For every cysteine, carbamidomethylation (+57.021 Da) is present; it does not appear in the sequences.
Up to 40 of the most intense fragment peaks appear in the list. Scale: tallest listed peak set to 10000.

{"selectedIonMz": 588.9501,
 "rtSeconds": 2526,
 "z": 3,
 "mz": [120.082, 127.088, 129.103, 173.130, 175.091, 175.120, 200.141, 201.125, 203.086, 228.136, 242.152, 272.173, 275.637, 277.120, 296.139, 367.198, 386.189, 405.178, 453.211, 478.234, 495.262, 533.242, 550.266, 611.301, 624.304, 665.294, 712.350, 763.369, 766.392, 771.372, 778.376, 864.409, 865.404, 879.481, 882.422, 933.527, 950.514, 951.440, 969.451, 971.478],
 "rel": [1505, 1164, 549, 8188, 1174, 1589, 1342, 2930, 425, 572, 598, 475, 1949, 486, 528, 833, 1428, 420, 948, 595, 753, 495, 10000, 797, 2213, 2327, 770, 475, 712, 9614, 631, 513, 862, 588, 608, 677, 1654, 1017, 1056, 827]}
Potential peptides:
  AMASHLTSTSLDPYDR (prob. 0.99)
Elemental formula: C74H117N21O27S; Error: +7.7 ppm; Explained intensity: 38%; Backbone bonds with an ion: 9 of 15; Taxon: Homo sapiens
Interpreted peaks:
550.266	y4
665.294	y5
275.637	y4^2+
175.120	y1
175.091	a2
969.451	b10-H2O
453.211	y3
865.404	y7
611.301	b6
712.350	b7
778.376	y6
882.422	b9-H2O
296.139	internal-ASH
533.242	y4-NH3
203.086	b2

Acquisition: The biological material was derived from Homo sapiens. Ions fragmented via HCD.